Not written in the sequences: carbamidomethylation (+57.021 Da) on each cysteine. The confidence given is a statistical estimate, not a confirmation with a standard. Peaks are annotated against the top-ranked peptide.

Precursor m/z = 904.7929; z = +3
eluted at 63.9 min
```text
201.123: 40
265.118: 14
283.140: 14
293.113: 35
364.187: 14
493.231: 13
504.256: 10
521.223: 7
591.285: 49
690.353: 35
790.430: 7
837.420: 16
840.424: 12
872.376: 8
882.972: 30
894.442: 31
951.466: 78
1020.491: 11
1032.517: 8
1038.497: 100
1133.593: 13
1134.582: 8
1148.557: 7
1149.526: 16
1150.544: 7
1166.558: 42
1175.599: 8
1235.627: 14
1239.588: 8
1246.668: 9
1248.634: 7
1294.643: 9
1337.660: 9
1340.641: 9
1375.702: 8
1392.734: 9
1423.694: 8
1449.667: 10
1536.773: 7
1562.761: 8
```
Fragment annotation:
201.123,b2
265.118,internal YE-CO
293.113,internal YE
364.187,b3
493.231,b4
504.256,y4
521.223,internal YELD
591.285,y5
690.353,y6
837.420,y7
894.442,y8
951.466,y9
1020.491,b9
1038.497,y10
1133.593,b10
1148.557,y11-H2O
1149.526,y11-NH3
1166.558,y11
1246.668,b11
1337.660,y12
1375.702,b12
1449.667,y13-NH3
1562.761,y14-NH3
Plausible peptides:
- TVYELDGNKLLEK(carb)QSGGFVSNNTR (90%)
Modifications: carbamylation on K13
Molecular formula: C116H186N34O41
Mass error: +2.0 ppm
Intensity explained: 77%
Bonds covered: 15 of 23
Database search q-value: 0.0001
Protein's organism: Dreissena polymorpha
Precursor neutral mass: 2711.357 Da

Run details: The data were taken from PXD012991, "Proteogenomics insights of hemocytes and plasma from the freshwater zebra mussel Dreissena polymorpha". The sample comes from Dreissena polymorpha. Enzymatic digestion was performed using trypsin. The mass spectrometer was Q Exactive.